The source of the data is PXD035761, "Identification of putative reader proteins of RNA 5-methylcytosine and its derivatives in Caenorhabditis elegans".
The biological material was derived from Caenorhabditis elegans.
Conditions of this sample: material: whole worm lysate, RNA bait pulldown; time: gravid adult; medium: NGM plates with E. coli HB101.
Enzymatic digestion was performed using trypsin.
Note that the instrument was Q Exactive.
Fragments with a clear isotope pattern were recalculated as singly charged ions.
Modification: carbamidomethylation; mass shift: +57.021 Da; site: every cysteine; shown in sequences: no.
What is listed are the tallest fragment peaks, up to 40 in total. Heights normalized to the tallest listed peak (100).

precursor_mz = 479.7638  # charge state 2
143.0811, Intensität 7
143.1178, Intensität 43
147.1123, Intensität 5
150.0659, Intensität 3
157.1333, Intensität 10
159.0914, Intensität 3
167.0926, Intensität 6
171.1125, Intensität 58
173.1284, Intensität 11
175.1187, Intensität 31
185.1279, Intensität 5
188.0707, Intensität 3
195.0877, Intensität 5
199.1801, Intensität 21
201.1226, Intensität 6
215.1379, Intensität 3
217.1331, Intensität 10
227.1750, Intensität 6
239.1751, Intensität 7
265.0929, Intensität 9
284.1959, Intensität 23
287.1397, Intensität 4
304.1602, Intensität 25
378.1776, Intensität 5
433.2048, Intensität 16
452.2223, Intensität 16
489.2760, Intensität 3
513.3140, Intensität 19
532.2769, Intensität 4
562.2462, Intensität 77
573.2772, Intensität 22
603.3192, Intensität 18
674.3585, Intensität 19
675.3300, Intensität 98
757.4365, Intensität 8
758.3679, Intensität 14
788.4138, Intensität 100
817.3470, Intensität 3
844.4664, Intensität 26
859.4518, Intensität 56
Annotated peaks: a2 = 143.1178 | internal AL-CO = 157.1333 | b2 = 171.1125 | y1 = 175.1187 | internal AL = 185.1279 | internal LL-CO = 199.1801 | internal LL = 227.1750 | b3 = 284.1959 | y2 = 304.1602 | y3 = 433.2048 | y4 = 562.2462 | y5 = 675.3300 | y6 = 788.4138 | y7 = 859.4518
Candidate: VALLEEER, secure, 99%
PTMs: none
Theoretical neutral mass: 957.5131 Da
Explained intensity: 70%
From protein: rRNA biogenesis protein RRP5 (let-716, Q18038)
Protein's organism: Caenorhabditis elegans
Residues whose order the peaks leave open: none